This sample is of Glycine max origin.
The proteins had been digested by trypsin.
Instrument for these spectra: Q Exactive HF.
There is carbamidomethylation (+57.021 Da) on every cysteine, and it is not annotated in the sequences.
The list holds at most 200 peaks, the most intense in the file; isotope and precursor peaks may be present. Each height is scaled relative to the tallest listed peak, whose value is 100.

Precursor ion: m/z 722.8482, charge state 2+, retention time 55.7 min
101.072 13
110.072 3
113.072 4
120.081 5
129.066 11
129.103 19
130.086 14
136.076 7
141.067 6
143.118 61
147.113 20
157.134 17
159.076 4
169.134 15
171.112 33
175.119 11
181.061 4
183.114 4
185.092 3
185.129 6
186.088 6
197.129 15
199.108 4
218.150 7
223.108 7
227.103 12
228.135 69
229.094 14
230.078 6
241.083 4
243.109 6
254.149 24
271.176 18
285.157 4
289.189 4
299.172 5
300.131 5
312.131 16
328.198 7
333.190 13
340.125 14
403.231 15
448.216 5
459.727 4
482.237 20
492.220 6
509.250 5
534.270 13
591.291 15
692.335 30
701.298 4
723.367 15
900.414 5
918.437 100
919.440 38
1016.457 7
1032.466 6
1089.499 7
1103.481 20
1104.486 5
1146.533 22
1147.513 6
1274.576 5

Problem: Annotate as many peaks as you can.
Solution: 918.437 [y9+], 228.135 [b3+], 143.118 [a2+], 919.440 [y9+ M+1], 171.112 [b2+], 692.335 [y7+], 1146.533 [y12+], 147.113 [y1+], 129.103 [y1-H2O+], 271.176 [y3-H2O+], 591.291 [y6+], 403.231 [y4+], 130.086 [y1-NH3+], 229.094 [internal GGN], 101.072 [internal GA-CO], 534.270 [y5+], 227.103 [internal PE], 129.066 [internal GA], 1089.499 [y11+], 218.150 [y2+], 186.088 [internal NA], 141.067 [internal TG-H2O], 1032.466 [y10+], 243.109 [internal GAGG], 509.250 [b7-H2O+], 1274.576 [y14+], 299.172 [b4+], 300.131 [internal AGGN], 900.414 [y9-H2O+], 199.108 [internal PE-CO], 459.727 [y9++], 289.189 [y3+], 159.076 [internal TG]

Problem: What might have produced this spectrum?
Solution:
1) GLGAGGNPETGMNAAK: firm

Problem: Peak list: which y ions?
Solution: y1, y2, y3, y4, y5, y6, y7, y9, y10, y11, y12 and y14.

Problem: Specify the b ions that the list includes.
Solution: b2, b3 and b4.

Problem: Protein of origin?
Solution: Uncharacterized protein (LOC100791477, I1LZJ8), residues 183 to 198; number of other genes with the same peptide: 1.